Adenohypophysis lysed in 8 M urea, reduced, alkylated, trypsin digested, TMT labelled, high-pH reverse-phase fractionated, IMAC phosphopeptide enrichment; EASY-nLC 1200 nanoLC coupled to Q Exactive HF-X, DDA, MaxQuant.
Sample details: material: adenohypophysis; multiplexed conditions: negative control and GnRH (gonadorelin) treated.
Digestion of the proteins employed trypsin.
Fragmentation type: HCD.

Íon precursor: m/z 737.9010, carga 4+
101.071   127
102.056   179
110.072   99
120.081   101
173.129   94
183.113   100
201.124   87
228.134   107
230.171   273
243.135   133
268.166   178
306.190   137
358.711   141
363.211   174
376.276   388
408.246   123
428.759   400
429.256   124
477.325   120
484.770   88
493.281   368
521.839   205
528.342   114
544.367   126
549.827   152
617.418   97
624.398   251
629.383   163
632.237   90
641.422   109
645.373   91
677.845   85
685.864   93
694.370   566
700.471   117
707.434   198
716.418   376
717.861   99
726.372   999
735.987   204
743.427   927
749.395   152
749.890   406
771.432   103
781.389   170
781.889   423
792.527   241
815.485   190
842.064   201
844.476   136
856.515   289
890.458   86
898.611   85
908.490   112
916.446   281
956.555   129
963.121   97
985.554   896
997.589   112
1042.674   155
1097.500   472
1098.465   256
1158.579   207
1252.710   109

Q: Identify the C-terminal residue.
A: It is lysine (K).

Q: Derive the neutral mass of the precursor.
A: 2947.575 Da, the result of (m/z minus 1.00728) times 4.

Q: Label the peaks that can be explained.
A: Q immonium (101.071), E immonium (102.056), H immonium (110.072), F immonium (120.081), cleaved tag (230.171), y1 (376.276), y2 (477.325), y3 (624.398), b4 (629.383), y9^2 (677.845), y10-CH4SO^2 (694.370), y4-CH4SO (707.434), y10-NH3^2 (717.861), y10^2 (726.372), b5 (743.427), y4 (771.432), y11-H2O^2 (781.389), y11-NH3^2 (781.889), b6 (856.515), y13^2 (890.458), y5 (908.490), b7 (985.554), b10-H2O (1252.710)

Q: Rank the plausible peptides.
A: {"[TMT6plex]-LNATNIELATVQPGQNFHM[Oxidation]FTK[TMT6plex]": "99%"}

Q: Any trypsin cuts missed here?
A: None.

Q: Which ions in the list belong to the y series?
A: y1, y2, y3, y4, y5, y9, y10 and y13.